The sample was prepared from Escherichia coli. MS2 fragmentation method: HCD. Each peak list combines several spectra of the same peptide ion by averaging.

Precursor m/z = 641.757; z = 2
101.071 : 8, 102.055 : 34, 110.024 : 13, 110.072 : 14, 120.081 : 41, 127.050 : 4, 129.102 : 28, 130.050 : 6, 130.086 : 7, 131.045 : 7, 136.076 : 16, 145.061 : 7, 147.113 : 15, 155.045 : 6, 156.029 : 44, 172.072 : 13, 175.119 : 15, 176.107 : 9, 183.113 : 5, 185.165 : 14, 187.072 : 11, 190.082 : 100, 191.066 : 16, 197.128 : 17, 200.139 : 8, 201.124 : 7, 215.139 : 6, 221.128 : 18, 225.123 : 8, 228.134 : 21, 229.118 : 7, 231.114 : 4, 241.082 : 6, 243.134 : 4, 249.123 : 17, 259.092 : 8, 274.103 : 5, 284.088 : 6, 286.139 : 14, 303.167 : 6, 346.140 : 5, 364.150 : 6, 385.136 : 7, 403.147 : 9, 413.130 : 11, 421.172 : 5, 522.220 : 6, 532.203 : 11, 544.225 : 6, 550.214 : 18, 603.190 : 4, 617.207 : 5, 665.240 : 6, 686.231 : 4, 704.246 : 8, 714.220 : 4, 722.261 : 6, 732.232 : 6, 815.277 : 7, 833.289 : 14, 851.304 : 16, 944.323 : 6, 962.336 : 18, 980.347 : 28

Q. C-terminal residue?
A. Glycine (G).

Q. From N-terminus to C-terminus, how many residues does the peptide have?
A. 12 amino acid residues.

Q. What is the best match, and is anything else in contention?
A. FTDGEN(+0.98)GEEING
Reliability: 0.99

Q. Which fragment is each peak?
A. 102.055 [immonium E] | 120.081 [immonium F] | 172.072 [y2-H2O] | 187.072 [int GE] | 190.082 [y2] | 200.139 [int IN-CO] | 215.139 [int EI-CO] | 221.128 [a2] | 225.123 [int EI-H2O] | 228.134 [int IN] | 231.114 [b2-H2O] | 241.082 [int EE-H2O] | 243.134 [int EI] | 249.123 [b2] | 259.092 [int EE] | 274.103 [int TDG] | 286.139 [y3-NH3] | 303.167 [y3] | 346.140 [b3-H2O] | 364.150 [b3] | 403.147 [int TDGE] | 421.172 [b4] | 522.220 [a5] | 532.203 [b5-H2O] | 544.225 [y5-NH3] | 550.214 [b5] | 665.240 [b6] | 704.246 [b7-H2O] | 722.261 [b7] | 833.289 [b8-H2O] | 851.304 [b8] | 962.336 [b9-H2O] | 980.347 [b9]

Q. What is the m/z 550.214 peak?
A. Ion b5 is the peak at m/z 550.214: the first 5 residues (FTDGE), charge 1+.

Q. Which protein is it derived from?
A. Peptide methionine sulfoxide reductase MsrB (msrB, P0A746), residues 126 to 137.